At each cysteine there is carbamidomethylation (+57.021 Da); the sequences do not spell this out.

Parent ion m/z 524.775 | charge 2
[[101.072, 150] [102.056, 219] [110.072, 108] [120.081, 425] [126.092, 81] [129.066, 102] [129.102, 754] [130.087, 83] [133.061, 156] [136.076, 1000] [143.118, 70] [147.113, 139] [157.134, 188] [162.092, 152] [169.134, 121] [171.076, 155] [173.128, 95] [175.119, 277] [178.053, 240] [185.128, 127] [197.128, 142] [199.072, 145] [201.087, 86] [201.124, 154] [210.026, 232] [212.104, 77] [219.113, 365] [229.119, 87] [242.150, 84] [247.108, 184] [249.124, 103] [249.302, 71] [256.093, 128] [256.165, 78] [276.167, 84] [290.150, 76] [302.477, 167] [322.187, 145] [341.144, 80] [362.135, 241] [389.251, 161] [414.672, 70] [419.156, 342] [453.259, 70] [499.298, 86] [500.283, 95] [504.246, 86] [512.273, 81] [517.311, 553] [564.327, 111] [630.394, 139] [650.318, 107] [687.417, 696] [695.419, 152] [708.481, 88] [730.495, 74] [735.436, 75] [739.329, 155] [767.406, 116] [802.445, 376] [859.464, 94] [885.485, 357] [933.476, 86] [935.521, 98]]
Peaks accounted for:
m/z 175.119: y1 +R
m/z 276.167: y2 +T
m/z 389.251: y3 +L
m/z 517.311: y4 +Q
m/z 630.394: y5 +I
m/z 687.417: y6 +G
m/z 802.445: y7 +D
m/z 859.464: y8 +G
m/z 247.108: b2 +[Delta:H(2)C(2)]-YG
m/z 362.135: b3 +D
m/z 419.156: b4 +G
m/z 499.298: y4-H2O
m/z 500.283: y4-NH3
m/z 162.092: a1
m/z 219.113: a2
m/z 242.150: int IQ
m/z 101.072: immonium Q
m/z 136.076: immonium Y
Sequence: [Delta:H(2)C(2)]-YGDGIQLTR 85%
Mods: an acetaldehyde adduct on the N-terminus
Monoisotopic mass: 1047.5349 Da
Backbone bonds with an ion: 8 of 8
Protein match: Desmoplakin (DSP, P15924)
Protein positions: 95-103
Species: Homo sapiens
Precursor neutral mass: 1047.535 Da
Order not shown by the fragments: none

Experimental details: The specimen is from Homo sapiens. Sample details: material: skin epidermis. enzyme=trypsin. Fragmentation was carried out by HCD, with Q Exactive as the instrument.